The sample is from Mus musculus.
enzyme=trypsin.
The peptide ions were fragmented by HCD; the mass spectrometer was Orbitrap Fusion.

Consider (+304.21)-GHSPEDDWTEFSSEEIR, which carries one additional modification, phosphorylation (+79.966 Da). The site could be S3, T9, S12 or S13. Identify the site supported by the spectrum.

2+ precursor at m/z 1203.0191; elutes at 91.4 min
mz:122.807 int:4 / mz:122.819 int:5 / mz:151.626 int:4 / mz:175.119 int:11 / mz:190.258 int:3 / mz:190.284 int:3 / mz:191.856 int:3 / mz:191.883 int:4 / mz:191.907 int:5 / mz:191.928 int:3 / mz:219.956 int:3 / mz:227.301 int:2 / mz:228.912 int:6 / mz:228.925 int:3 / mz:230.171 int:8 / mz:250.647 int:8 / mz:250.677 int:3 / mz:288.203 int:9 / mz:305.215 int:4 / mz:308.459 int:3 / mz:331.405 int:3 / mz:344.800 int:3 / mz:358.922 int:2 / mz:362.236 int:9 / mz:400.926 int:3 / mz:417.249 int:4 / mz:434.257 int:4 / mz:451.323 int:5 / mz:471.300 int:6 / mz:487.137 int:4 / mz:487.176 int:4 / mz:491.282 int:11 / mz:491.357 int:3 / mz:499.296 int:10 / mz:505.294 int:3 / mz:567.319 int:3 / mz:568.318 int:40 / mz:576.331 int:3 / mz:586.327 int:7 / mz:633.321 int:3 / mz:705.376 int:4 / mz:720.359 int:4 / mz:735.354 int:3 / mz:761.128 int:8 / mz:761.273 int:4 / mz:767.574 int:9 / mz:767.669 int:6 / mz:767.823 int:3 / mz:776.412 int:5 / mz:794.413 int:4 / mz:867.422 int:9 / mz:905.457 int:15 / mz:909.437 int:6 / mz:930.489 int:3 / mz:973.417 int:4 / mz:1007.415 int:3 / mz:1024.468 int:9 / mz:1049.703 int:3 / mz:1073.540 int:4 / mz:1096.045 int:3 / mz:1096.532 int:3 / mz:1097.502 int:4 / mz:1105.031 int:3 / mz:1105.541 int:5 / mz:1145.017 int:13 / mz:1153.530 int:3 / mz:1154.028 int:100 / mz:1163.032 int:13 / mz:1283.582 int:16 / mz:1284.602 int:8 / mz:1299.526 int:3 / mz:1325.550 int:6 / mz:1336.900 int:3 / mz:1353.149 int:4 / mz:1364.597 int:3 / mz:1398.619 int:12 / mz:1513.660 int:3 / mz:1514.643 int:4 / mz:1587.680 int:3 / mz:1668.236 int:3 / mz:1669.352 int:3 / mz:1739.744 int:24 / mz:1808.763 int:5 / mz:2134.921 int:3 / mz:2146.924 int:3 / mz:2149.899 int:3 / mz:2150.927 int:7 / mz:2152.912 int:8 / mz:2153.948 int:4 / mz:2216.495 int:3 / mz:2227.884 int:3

So it is S3: (+304.21)-GHS(+79.97)PEDDWTEFSSEEIR. S3 accounts for y10 at 1283.582, y11 at 1398.619 and y14 at 1739.744, which T9 cannot do. S3 accounts for y10 at 1283.582, y11 at 1398.619 and y14 at 1739.744, which S12 cannot do. Ion(s) y10 at 1283.582, y11 at 1398.619 and y14 at 1739.744: match for S3, no match for S13.

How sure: 99%
Interpreted peaks: 175.12 = y1, 288.20 = y2, 305.22 = intact tag, 362.24 = b1, 417.25 = y3, 471.30 = a2, 499.30 = b2, 568.32 = b3-H3PO4, 633.32 = y5, 720.36 = y6, 794.41 = b5-H3PO4, 867.42 = y7, 909.44 = b6-H3PO4, 973.42 = y16-H3PO4++, 1007.42 = b6, 1024.47 = b7-H3PO4, 1154.03 = p-H3PO4++, 1283.58 = y10, 1398.62 = y11, 1739.74 = y14, 1808.76 = y15-H3PO4